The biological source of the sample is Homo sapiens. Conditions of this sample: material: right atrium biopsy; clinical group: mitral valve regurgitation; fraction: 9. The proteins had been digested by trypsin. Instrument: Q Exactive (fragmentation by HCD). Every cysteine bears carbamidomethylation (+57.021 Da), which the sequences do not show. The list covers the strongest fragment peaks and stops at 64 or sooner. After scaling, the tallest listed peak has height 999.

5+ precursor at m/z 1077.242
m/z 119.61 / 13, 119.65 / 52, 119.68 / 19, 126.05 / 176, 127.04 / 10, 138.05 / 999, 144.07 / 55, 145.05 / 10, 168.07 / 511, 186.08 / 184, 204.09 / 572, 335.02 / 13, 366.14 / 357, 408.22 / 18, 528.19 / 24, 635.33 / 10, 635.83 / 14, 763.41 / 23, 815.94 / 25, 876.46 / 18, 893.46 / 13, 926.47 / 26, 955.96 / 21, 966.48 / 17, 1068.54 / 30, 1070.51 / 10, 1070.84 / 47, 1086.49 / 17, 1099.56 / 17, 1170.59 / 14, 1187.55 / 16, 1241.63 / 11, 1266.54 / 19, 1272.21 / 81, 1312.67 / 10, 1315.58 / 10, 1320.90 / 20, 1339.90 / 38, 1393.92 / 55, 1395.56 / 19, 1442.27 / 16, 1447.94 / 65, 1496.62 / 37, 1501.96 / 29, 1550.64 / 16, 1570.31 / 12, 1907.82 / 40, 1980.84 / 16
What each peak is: none made
Candidate sequences: no peptide assigned
Precursor neutral mass: 5381.174 Da